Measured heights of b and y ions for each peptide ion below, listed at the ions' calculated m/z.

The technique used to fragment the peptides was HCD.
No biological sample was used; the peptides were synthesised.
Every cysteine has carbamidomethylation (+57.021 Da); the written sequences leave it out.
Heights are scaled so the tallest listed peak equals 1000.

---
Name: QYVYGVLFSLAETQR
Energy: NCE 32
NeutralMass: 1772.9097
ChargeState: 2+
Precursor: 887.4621
mass_to_charge: [175.119, 292.129, 303.178, 391.198, 404.225, 533.268, 604.305, 611.282, 710.351, 717.389, 804.421, 823.433, 823.435, 951.489, 1057.535, 1064.573, 1163.642, 1220.663, 1383.727, 1482.795, 1645.858]
relInt: [113, 495, 38, 501, 153, 134, 238, 59, 52, 164, 525, 21, 21, 791, 7, 1000, 204, 771, 706, 246, 8]
annotation: ["y(1)", "b(2)", "y(2)", "b(3)", "y(3)", "y(4)", "y(5)", "b(5)", "b(6)", "y(6)", "y(7)", "y(14)^2", "b(7)", "y(8)", "b(9)", "y(9)", "y(10)", "y(11)", "y(12)", "y(13)", "y(14)"]

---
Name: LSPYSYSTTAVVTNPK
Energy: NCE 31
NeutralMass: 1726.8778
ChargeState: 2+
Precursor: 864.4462
mass_to_charge: [147.113, 201.123, 244.166, 298.176, 358.208, 459.256, 461.239, 548.271, 558.325, 657.393, 711.335, 715.862, 728.430, 764.388, 807.904, 829.478, 930.525, 1017.557, 1170.568, 1180.621, 1267.653, 1430.716, 1527.769]
relInt: [46, 99, 427, 19, 220, 340, 60, 41, 374, 263, 30, 35, 285, 1000, 93, 362, 417, 845, 29, 529, 841, 187, 91]
annotation: ["y(1)", "b(2)", "y(2)", "b(3)", "y(3)", "y(4)", "b(4)", "b(5)", "y(5)", "y(6)", "b(6)", "y(13)^2", "y(7)", "y(14)^2", "y(15)^2", "y(8)", "y(9)", "y(10)", "b(11)", "y(11)", "y(12)", "y(13)", "y(14)"]

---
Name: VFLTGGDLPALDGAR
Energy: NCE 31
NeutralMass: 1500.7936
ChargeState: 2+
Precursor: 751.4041
mass_to_charge: [175.119, 247.144, 303.178, 350.193, 360.228, 406.735, 418.204, 461.276, 518.297, 521.270, 531.289, 571.794, 575.319, 602.326, 628.336, 690.346, 699.378, 701.870, 803.430, 812.462, 927.489, 971.520, 984.511, 1041.532, 1142.580, 1255.664, 1256.652, 1402.733]
relInt: [49, 1000, 463, 43, 141, 10, 75, 66, 10, 4, 43, 16, 5, 49, 16, 39, 954, 3, 11, 422, 112, 3, 238, 732, 737, 242, 126, 10]
annotation: ["y(1)", "b(2)", "y(3)", "y(7)^2", "b(3)", "y(8)^2", "y(4)", "b(4)", "b(5)", "y(11)^2", "y(5)", "y(12)^2", "b(6)", "y(6)", "y(13)^2", "b(7)", "y(7)", "y(14)^2", "b(8)", "y(8)", "y(9)", "b(10)", "y(10)", "y(11)", "y(12)", "y(13)", "b(13)", "y(14)"]